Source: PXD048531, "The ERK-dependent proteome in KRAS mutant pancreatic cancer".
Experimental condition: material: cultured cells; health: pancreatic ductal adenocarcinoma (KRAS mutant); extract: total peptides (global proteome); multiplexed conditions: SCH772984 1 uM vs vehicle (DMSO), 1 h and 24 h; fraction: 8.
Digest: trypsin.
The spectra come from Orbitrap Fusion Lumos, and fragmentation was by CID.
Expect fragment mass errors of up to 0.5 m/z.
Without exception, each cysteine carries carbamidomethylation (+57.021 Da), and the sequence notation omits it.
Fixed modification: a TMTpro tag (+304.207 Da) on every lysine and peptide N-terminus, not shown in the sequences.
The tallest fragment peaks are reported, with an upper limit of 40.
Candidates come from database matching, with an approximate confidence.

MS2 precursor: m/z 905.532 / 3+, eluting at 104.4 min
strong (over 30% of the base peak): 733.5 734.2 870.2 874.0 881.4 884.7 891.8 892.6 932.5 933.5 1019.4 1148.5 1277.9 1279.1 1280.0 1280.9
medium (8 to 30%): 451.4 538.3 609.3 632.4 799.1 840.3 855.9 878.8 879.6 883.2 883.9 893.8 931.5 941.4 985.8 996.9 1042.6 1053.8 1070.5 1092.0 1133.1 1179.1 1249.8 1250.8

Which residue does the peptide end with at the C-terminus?
K (lysine).

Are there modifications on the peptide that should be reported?
No, nothing to report.

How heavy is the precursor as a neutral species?
2713.574 Da, where the mass equals 3 times (m/z − 1.00728).

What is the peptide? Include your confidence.
DIVIEMEDTKPLLASK
Confidence: 99%

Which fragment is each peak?
y1 451.4
y2 538.3
y3 609.3
b3 632.4
y8++ 733.5
y10++ 855.9
b10++ 891.8
b11-H2O++ 931.5
y6 932.5
y6 M+1 933.5
y12++ 985.8
b12++ 996.9
b13++ 1053.8
y14++ 1092.0
b15++ 1133.1
y15++ 1148.5
b8 1249.8
b8 M+1 1250.8

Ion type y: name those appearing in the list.
y1, y2, y3, y6, y8, y10, y12, y14 and y15.